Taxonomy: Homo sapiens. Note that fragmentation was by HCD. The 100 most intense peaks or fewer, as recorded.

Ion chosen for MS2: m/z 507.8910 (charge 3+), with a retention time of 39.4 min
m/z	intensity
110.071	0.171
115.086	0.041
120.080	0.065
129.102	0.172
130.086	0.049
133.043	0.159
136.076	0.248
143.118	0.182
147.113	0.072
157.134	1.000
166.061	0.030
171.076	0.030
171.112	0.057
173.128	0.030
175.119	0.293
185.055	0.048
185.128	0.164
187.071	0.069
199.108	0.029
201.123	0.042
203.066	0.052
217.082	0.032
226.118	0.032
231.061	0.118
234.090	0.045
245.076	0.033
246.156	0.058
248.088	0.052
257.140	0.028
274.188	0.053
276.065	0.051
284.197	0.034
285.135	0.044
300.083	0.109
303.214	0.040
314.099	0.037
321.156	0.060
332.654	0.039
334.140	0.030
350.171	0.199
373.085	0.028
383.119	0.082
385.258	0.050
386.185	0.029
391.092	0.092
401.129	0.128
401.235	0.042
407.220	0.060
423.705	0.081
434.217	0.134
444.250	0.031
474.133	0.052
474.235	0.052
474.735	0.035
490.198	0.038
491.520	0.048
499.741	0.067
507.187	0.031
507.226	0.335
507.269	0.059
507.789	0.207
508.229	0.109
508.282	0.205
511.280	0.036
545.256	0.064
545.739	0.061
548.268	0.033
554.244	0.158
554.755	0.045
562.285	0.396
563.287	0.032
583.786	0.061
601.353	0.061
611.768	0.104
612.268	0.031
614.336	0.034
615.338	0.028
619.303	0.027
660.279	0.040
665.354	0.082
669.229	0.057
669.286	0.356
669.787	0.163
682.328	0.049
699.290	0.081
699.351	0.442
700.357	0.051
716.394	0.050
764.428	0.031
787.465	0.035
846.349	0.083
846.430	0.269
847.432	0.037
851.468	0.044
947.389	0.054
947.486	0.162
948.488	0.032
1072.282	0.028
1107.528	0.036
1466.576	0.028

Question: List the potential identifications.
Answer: AIDDC[Carbamidomethyl]TFHQC[Carbamidomethyl]VR (0.99)

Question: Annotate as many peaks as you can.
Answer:
110.07: immonium H
120.08: immonium F
133.04: immonium C(cam)
157.13: a2
175.12: y1
185.13: b2
274.19: y2
350.17: y5++
386.19: internal TFH
391.09: internal DDC[Carbamidomethyl]
423.71: y6++
434.22: y3
554.24: y8++

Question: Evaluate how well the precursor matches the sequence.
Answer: Referenced to the computed m/z of 507.8906, the error is +0.7 ppm.